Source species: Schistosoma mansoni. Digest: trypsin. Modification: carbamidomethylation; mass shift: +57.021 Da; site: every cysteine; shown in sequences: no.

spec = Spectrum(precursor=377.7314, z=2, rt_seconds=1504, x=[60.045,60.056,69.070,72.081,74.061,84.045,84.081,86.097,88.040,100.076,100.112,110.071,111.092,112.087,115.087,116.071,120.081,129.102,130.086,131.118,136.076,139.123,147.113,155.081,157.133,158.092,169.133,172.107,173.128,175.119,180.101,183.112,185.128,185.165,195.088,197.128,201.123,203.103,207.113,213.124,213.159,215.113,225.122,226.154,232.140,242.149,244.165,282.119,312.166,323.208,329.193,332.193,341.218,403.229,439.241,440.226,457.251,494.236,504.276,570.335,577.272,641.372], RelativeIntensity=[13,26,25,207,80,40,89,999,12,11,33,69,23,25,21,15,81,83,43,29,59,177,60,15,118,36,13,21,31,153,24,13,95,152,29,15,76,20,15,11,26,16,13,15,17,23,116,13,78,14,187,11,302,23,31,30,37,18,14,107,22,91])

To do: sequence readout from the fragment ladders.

For the precursor at m/z 377.7314 in charge state 2+, the neutral mass is 753.448 Da.

y-ion series, C-terminus onward, starting at 19.018 (water plus a proton):
y1 175.119: +156.101 = R
y2 232.140: +57.021 = G
y3 329.193: +97.053 = P
y4 457.251: +128.058 = Q
y5 570.335: +113.084 = L/I
y6 641.372: +71.037 = A
Beyond the last y ion, up to the whole peptide (MH+): 113.08 = L/I

Result: IALQPGR, 753.450 Da (calculated). The ladders do not distinguish L from I.

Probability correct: 99%
Assignments: immonium Q-NH3 at 84.045; immonium L/I at 86.097; immonium R-NH3 at 112.087; internal-PG at 155.081; a2 at 157.133; y1-NH3 at 158.092; y1 at 175.119; b2 at 185.128; y2-NH3 at 215.113; y2 at 232.140; internal-LQ at 242.149; y3-NH3 at 312.166; y3 at 329.193; y4-H2O at 439.241; y4-NH3 at 440.226; y4 at 457.251; y5 at 570.335; y6 at 641.372